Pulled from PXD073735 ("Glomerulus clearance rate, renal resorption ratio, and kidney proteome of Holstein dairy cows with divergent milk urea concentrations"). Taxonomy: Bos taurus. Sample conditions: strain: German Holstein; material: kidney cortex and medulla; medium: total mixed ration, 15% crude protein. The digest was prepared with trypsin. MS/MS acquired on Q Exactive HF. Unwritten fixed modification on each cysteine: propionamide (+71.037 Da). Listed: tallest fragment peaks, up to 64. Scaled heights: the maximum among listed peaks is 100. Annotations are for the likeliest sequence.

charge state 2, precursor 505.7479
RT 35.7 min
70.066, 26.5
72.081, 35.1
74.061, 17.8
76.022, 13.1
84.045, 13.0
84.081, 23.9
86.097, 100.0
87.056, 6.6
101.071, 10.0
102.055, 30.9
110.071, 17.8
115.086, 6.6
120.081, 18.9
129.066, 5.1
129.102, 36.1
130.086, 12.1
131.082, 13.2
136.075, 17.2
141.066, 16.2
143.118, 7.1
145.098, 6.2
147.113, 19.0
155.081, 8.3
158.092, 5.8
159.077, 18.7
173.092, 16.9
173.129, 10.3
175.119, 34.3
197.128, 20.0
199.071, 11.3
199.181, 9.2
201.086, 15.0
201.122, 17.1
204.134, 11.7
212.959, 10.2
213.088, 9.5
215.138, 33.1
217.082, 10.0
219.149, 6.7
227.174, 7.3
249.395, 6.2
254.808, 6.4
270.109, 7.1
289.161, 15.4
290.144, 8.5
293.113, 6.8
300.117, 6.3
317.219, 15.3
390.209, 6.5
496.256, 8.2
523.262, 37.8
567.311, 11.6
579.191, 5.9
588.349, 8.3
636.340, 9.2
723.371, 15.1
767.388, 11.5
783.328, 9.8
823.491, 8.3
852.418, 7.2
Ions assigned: immonium E-18 = 84.045 | immonium L/I = 86.097 | immonium N = 87.056 | immonium E = 102.055 | immonium F = 120.081 | a2 = 131.082 | b2-18 = 141.066 | y1-17 = 158.092 | b2 = 159.077 | y1 = 175.119 | b3-18 = 270.109 | y2 = 289.161 | y4 = 523.262 | y5 = 636.340 | y6 = 723.371 | y7 = 852.418
Suggested sequence: ASESISFNR
Certainty: very strong
Next best: none
Mods: none
Calculated monoisotopic mass: 1009.4829 Da
Share of listed intensity explained: 38%
Cleavages seen: 6 of 8
Protein's organism: Bos taurus
Precursor neutral mass: 1009.481 Da
Order not fixed by the main ion series: A1-S2, S6-F7